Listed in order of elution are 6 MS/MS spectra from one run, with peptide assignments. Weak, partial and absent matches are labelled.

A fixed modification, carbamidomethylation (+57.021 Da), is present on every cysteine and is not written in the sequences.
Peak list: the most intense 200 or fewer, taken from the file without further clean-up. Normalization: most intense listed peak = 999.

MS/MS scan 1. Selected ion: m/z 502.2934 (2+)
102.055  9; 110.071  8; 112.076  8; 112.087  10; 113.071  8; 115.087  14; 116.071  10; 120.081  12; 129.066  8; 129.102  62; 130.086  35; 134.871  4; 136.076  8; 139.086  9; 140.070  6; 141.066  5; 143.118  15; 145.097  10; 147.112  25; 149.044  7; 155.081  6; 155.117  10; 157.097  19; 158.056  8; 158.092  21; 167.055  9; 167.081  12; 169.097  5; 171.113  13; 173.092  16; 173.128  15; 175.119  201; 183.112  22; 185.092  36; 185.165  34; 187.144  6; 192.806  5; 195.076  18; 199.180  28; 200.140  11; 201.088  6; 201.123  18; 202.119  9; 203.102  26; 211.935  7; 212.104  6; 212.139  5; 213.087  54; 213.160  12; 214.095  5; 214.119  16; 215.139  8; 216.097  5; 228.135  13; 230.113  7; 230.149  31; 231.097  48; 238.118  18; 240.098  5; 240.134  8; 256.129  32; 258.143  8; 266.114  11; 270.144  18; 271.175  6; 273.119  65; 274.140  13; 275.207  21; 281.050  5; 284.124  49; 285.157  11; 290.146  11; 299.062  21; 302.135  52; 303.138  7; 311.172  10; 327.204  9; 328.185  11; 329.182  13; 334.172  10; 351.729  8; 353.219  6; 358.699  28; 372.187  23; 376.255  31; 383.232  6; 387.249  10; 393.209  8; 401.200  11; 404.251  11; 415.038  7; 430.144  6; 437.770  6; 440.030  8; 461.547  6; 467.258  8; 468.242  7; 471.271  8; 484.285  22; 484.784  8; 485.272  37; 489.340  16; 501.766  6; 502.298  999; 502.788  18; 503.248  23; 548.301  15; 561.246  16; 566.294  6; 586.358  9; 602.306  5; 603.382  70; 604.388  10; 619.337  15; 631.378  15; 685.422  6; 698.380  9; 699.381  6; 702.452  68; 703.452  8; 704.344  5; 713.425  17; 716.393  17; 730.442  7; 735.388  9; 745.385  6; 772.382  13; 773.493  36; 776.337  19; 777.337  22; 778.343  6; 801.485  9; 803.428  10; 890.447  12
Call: [+27.9949]-TTAVNITKK, 80%; else TT[+27.9949]AVNITKK, 5%; else another sequence or form, 15%
Matched peaks, taking the likeliest candidate: 102.055 [a1], 129.102 [y1-H2O], 130.086 [y1-NH3], 147.112 [y1], 203.102 [a2], 213.087 [b2-H2O], 231.097 [b2], 274.140 [a3], 275.207 [y2], 284.124 [b3-H2O], 285.157 [int. AVN], 302.135 [b3], 303.138 [b3 isotope], 311.172 [int. NIT-H2O], 327.204 [int. VNI], 329.182 [int. NIT], 351.729 [y6++], 376.255 [y3], 387.249 [y7++], 401.200 [b4], 437.770 [y8++], 489.340 [y4], 586.358 [y5-NH3], 603.382 [y5], 604.388 [y5 isotope], 685.422 [y6-NH3], 702.452 [y6], 703.452 [y6 isotope], 773.493 [y7]

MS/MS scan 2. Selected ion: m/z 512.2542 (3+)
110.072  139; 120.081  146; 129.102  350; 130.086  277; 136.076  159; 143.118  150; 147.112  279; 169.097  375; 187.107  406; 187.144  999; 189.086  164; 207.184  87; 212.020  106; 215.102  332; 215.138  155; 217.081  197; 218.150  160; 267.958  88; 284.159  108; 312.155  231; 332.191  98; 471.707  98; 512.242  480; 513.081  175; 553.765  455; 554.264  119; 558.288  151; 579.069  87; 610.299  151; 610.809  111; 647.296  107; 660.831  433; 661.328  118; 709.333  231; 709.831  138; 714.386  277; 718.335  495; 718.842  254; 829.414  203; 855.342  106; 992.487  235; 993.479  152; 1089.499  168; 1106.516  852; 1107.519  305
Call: unassigned

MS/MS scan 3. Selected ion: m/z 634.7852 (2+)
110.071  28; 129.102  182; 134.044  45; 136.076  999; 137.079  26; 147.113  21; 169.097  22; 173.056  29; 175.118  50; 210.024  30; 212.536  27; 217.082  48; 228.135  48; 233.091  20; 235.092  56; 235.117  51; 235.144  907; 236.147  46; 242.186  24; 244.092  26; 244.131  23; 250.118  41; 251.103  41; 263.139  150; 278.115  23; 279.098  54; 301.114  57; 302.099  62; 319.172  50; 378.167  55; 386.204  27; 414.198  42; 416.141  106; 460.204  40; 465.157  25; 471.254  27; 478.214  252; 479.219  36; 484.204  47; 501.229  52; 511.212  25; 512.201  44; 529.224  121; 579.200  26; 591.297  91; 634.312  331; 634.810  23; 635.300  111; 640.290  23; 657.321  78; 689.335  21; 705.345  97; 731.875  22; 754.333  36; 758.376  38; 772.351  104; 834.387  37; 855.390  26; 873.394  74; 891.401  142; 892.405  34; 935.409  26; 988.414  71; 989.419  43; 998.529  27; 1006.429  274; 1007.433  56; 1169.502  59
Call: VYDGENLKDTD, 99%
Matched peaks: 134.044 [y1], 136.076 [immonium Y], 137.079 [immonium Y isotope], 173.056 [int. DG], 217.082 [y2-H2O], 228.135 [int. NL], 235.092 [y2], 235.144 [a2], 236.147 [a2 isotope], 242.186 [int. LK], 244.092 [int. EN], 244.131 [int. KD], 251.103 [int. YD-CO], 263.139 [b2], 279.098 [int. YD], 301.114 [int. GEN], 302.099 [int. DGE], 378.167 [b3], 414.198 [int. GENL], 416.141 [int. DGEN], 460.204 [y4-H2O], 471.254 [int. NLKD], 478.214 [y4], 479.219 [y4 isotope], 591.297 [y5], 705.345 [y6], 834.387 [y7], 873.394 [y8-H2O], 891.401 [y8], 892.405 [y8 isotope], 988.414 [y9-H2O], 989.419 [y9-H2O isotope], 1006.429 [y9], 1007.433 [y9 isotope], 1169.502 [y10]

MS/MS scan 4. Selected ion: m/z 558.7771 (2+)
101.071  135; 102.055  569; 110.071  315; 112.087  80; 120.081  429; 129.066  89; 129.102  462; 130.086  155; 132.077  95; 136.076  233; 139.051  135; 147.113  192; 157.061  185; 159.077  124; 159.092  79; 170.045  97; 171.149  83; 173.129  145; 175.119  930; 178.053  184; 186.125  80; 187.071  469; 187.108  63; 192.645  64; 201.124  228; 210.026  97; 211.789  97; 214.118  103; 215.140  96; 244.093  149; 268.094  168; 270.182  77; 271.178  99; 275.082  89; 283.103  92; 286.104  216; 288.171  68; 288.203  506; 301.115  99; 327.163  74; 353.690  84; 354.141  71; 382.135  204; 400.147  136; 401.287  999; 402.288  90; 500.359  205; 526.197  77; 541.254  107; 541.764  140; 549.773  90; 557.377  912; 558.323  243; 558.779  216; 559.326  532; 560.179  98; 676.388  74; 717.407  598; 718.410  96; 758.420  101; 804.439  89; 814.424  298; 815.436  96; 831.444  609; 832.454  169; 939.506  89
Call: [+27.9949]-AGENCGVLLR, 90%
Matched peaks: 102.055 [immonium E], 112.087 [immonium R-NH3], 129.066 [a2], 139.051 [b2-H2O], 157.061 [b2], 159.077 [int. GE-CO], 175.119 [y1], 187.071 [int. GE], 244.093 [int. EN], 268.094 [b3-H2O], 270.182 [int. GVL], 271.178 [y2-NH3], 275.082 [int. NC], 283.103 [int. GEN-H2O], 286.104 [b3], 288.203 [y2], 301.115 [int. GEN], 382.135 [b4-H2O], 400.147 [b4], 401.287 [y3], 402.288 [y3 isotope], 500.359 [y4], 549.773 [p-H2O++], 558.779 [p++], 717.407 [y6], 718.410 [y6 isotope], 814.424 [y7-NH3], 831.444 [y7], 832.454 [y7 isotope]

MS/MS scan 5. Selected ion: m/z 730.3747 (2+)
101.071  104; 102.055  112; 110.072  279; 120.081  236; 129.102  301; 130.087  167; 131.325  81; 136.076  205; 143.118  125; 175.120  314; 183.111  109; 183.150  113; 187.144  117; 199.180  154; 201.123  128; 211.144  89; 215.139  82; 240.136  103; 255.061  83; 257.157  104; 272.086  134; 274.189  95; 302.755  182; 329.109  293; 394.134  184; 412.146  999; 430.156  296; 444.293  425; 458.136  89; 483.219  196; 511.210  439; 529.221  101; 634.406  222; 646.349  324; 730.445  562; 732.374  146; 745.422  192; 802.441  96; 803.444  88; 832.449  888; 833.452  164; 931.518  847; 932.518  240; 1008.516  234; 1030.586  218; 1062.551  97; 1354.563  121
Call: [+27.9949]-NEGTVVSVSDGIVR, 90%
Matched peaks: 102.055 [immonium E], 175.120 [y1], 183.111 [int. TV-H2O], 201.123 [int. TV], 255.061 [b2-NH3], 257.157 [y2-NH3], 272.086 [b2], 274.189 [y2], 329.109 [b3], 412.146 [b4-H2O], 430.156 [b4], 444.293 [y4], 511.210 [b5-H2O], 529.221 [b5], 646.349 [y6], 745.422 [y7], 832.449 [y8], 833.452 [y8 isotope], 931.518 [y9], 932.518 [y9 isotope], 1030.586 [y10]

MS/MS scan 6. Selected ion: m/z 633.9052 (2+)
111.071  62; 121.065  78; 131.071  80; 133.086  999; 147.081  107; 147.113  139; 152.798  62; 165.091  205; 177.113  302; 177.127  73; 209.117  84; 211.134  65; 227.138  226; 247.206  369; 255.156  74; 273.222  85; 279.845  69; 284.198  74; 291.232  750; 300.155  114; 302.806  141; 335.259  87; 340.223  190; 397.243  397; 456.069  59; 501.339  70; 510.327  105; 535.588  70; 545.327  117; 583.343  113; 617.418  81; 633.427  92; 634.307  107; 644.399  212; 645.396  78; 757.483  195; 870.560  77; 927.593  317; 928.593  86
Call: [+27.9949]-VVLGLIVAEVVK, 90%
Matched peaks: 147.113 [y1], 227.138 [b2], 284.198 [int. LGL], 300.155 [int. VAE], 340.223 [b3], 397.243 [b4], 510.327 [b5], 545.327 [y5], 644.399 [y6], 645.396 [y6 isotope], 757.483 [y7], 870.560 [y8], 927.593 [y9], 928.593 [y9 isotope]

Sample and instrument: Proteolysis: trypsin.